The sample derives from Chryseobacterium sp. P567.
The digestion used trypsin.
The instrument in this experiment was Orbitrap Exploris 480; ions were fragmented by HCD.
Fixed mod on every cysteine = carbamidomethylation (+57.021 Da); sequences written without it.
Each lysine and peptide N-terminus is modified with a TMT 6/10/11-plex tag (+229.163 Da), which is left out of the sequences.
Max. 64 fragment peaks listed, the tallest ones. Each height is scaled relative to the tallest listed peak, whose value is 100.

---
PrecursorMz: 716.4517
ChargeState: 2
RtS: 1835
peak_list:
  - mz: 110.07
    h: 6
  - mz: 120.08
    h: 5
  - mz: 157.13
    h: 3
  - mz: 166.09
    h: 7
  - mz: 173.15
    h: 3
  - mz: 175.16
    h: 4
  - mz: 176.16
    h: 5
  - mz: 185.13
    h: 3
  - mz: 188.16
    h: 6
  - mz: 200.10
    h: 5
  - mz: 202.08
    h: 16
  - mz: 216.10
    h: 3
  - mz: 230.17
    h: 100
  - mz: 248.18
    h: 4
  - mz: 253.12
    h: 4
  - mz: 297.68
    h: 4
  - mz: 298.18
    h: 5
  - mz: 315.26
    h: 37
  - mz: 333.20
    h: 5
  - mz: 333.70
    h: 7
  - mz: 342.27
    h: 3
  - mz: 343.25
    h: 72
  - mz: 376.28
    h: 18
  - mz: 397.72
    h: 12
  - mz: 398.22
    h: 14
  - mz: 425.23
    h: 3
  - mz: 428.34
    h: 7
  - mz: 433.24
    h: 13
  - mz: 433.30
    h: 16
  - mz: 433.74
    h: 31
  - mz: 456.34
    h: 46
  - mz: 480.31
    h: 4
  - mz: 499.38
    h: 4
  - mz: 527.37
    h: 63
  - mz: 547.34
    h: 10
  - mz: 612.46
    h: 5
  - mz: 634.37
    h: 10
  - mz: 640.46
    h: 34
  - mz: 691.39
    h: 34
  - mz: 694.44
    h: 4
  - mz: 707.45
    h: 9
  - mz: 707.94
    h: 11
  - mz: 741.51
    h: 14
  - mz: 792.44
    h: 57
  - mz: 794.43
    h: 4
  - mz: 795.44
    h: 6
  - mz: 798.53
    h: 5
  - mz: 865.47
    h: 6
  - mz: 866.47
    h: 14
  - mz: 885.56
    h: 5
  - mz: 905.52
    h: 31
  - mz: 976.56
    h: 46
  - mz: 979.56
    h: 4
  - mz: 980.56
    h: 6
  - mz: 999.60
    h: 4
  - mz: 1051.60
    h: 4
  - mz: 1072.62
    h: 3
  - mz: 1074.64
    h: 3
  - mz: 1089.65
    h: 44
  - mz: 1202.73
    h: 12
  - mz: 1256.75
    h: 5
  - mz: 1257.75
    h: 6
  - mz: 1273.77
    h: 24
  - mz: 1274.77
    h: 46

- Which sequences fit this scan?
  1) IIAITGSNGK (0.99)

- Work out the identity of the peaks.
  * 157.13 = int IA-CO
* 185.13 = int IA
* 230.17 = cleaved tag
* 315.26 = a1
* 343.25 = b1
* 376.28 = y1
* 428.34 = a2
* 433.30 = y2
* 456.34 = b2
* 499.38 = a3
* 527.37 = b3
* 547.34 = y3
* 612.46 = a4
* 634.37 = y4
* 640.46 = b4
* 691.39 = y5
* 707.45 = parent-H2O++
* 707.94 = parent-NH3++
* 741.51 = b5
* 792.44 = y6
* 798.53 = b6
* 885.56 = b7
* 905.52 = y7
* 976.56 = y8
* 999.60 = b8
* 1072.62 = y9-NH3
* 1089.65 = y9

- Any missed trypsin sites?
  No.

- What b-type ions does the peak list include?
  b1, b2, b3, b4, b5, b6, b7 and b8.